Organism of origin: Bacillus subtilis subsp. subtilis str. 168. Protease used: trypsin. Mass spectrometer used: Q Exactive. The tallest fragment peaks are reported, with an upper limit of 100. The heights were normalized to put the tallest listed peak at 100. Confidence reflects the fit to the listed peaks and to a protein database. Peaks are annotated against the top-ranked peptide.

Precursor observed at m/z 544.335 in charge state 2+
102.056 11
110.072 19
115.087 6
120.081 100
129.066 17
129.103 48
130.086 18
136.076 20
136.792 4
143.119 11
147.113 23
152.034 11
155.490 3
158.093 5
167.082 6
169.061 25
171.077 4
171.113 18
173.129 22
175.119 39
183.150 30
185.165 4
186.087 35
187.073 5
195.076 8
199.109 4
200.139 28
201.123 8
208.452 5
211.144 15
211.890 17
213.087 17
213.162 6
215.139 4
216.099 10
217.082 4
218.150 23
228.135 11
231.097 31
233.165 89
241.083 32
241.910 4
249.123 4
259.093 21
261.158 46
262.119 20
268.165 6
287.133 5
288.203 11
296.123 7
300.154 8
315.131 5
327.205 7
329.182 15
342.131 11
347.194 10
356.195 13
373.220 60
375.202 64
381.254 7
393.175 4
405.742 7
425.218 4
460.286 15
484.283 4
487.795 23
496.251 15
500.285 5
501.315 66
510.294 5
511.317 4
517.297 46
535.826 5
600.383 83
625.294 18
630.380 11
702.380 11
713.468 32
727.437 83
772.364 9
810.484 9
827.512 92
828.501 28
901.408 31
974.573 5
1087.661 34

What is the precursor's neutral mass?
First m/z − 1.00728, then × 2: 1086.655 Da.

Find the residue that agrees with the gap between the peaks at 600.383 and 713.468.
The observed gap, 113.085, agrees with the residue mass of leucine or isoleucine (L/I), 113.084.

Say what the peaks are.
120.081: imm(F); 158.093: y1-NH3; 171.113: internal PT-CO; 175.119: y1; 199.109: internal PT; 200.139: internal NL-CO; 228.135: internal NL; 233.165: a2; 261.158: b2; 262.119: internal FN; 327.205: internal NLV; 356.195: y3-NH3; 373.220: y3; 375.202: b3; 405.742: y7-NH3^2+; 484.283: y4-NH3; 487.795: y8^2+; 501.315: y4; 535.826: p-NH3^2+; 600.383: y5; 713.468: y6; 810.484: y7-NH3; 827.512: y7; 974.573: y8; 1087.661: p

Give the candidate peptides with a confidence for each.
LFNLVKPTR
Conf.: 0.99
Alternative assignments: none

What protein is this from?
Pantothenate synthetase (panC, P52998), residues 135 to 143.

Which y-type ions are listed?
y1, y3, y4, y5, y6, y7 and y8.

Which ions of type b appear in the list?
b2 and b3.

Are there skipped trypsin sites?
The peptide contains none.